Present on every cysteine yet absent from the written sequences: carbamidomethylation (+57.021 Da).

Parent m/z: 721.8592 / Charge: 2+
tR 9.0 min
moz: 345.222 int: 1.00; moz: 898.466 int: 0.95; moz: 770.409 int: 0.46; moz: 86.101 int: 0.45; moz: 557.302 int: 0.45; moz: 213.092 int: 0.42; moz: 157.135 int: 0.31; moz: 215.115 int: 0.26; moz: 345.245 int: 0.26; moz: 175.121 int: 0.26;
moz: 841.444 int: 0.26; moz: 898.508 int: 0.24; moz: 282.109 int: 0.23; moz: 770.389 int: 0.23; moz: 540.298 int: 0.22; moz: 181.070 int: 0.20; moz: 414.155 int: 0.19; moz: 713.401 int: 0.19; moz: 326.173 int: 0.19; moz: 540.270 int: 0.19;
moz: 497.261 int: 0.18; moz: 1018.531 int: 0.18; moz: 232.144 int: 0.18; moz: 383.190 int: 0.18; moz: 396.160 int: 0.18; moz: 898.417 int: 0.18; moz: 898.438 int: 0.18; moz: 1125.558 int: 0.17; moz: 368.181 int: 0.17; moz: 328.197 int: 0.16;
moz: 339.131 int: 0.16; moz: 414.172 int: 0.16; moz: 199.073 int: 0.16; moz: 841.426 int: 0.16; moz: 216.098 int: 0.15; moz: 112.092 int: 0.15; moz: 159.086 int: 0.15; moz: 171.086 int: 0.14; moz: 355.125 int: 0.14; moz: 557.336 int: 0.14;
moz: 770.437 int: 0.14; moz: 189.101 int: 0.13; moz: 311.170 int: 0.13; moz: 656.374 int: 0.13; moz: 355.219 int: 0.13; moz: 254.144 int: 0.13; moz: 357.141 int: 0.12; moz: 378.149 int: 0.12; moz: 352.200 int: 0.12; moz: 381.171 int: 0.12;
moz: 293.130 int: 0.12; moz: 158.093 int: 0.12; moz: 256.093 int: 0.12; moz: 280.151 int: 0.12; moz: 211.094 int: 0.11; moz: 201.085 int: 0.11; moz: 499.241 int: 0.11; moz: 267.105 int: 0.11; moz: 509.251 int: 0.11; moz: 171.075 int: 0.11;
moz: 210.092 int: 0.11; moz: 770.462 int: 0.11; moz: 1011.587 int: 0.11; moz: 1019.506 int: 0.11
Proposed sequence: ESTGGLGAGGVPDIGR (confident, 99%)
Error: -8.5 ppm | Backbone bonds with an ion: 11 of 15 | Measured neutral mass: 1441.704 Da | Stretches of unproven order: E1-T3, P12-D13
Matched peaks: 175.121 y1+ +R | 232.144 y2+ +G | 345.222 y3+ +I | 557.302 y5+ +PD | 656.374 y6+ +V | 713.401 y7+ +G | 770.409 y8+ +G | 841.444 y9+ +A | 898.466 y10+ +G | 1011.587 y11+ +L | 1125.558 y13+ +GG | 158.093 y1-NH3+ | 215.115 y2-NH3+ | 328.197 y3-NH3+ | 540.270 y5-NH3+ | 497.261 y11-H2O++ | 199.073 b2-H2O+ | 357.141 b4-H2O+ | 414.155 b5-H2O+ | 216.098 TGG internal | 254.144 GVP internal | 311.170 GGVP internal | 326.173 PDI internal | 383.190 PDIG internal

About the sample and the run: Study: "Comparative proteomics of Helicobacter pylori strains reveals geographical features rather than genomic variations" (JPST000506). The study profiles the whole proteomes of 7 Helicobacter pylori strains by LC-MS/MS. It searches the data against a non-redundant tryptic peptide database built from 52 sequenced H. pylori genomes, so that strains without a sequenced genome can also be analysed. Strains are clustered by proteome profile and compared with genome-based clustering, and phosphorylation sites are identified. Experimental condition: organism: Helicobacter pylori. Cleavage enzyme: trypsin.